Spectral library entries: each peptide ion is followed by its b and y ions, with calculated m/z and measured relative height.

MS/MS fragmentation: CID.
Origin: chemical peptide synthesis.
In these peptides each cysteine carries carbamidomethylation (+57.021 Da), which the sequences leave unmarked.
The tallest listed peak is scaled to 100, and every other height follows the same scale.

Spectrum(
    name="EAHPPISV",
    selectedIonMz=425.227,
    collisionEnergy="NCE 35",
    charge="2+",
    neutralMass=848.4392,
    MZ=[201.087, 205.118, 218.103, 318.202, 323.171, 325.187, 338.146, 360.706, 366.687, 415.255, 435.199, 512.308, 532.251, 645.336, 649.367, 732.367],
    rel=[1, 100, 1, 1, 1, 1, 6, 1, 13, 1, 1, 7, 1, 77, 2, 40],
    label=["b2", "y2", "b4++", "y3", "b6++", "y6++", "b3", "y7++", "b7++", "y4", "b4", "y5", "b5", "b6", "y6", "b7"]
)

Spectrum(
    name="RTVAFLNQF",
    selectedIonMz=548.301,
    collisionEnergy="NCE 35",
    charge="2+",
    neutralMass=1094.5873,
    MZ=[166.086, 258.156, 288.169, 294.145, 344.711, 357.224, 401.732, 408.188, 428.262, 465.761, 521.272, 575.330, 668.340, 688.414, 739.377, 802.457, 838.446, 930.516, 939.493],
    rel=[7, 3, 1, 11, 10, 12, 15, 27, 22, 100, 31, 62, 12, 57, 8, 23, 2, 25, 1],
    label=["y1", "b2", "b5++", "y2", "b6++", "b3", "b7++", "y3", "b4", "b8++", "y4", "b5", "y5", "b6", "y6", "b7", "y7", "b8", "y8"]
)

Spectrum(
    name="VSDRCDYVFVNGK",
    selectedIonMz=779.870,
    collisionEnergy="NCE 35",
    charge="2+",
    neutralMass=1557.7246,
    MZ=[302.135, 318.177, 332.195, 367.150, 417.246, 458.236, 471.240, 498.216, 564.314, 571.750, 618.266, 621.285, 629.306, 663.382, 678.306, 730.335, 733.293, 826.446, 896.357, 941.473, 995.425, 1101.503, 1142.494, 1241.562, 1257.604, 1355.605, 1372.631, 1412.626],
    rel=[2, 30, 1, 3, 17, 43, 3, 3, 53, 10, 8, 18, 46, 17, 6, 13, 79, 40, 31, 9, 100, 8, 57, 84, 1, 32, 1, 14],
    label=["b3", "y3", "y6++", "b6++", "y4", "b4", "y8++", "b8++", "y5", "b9++", "b5", "b10++", "y10++", "y6", "b11++", "y12++", "b6", "y7", "b7", "y8", "b8", "y9", "b9", "b10", "y10", "b11", "y11", "b12"]
)

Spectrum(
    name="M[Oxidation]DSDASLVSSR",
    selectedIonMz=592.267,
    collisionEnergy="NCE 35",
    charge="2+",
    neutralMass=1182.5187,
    MZ=[175.119, 262.151, 263.070, 281.171, 324.687, 349.183, 350.102, 360.206, 417.719, 448.251, 461.235, 465.129, 518.749, 536.166, 561.336, 623.198, 648.367, 719.405, 736.282, 834.432, 835.350, 921.464, 922.382, 1009.414, 1036.491],
    rel=[2, 10, 25, 1, 1, 100, 19, 1, 1, 54, 1, 19, 2, 24, 29, 7, 53, 34, 18, 35, 51, 38, 15, 1, 5],
    label=["y1", "y2", "b2", "y5++", "y6++", "y3", "b3", "y7++", "y8++", "y4", "y9++", "b4", "y10++", "b5", "y5", "b6", "y6", "y7", "b7", "y8", "b8", "y9", "b9", "b10", "y10"]
)

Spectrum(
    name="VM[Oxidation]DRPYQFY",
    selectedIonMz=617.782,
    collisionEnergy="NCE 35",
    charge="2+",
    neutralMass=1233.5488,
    MZ=[182.081, 247.111, 259.623, 329.150, 362.138, 389.681, 437.216, 453.711, 457.208, 518.239, 527.245, 568.247, 717.324, 778.355, 873.425, 906.414, 988.452, 1053.482, 1135.488],
    rel=[2, 1, 1, 26, 1, 1, 1, 16, 2, 30, 100, 1, 6, 8, 2, 47, 5, 8, 1],
    label=["y1", "b2", "b4++", "y2", "b3", "b6++", "y6++", "b7++", "y3", "b4", "b8++", "y8++", "y5", "b6", "y6", "b7", "y7", "b8", "y8"]
)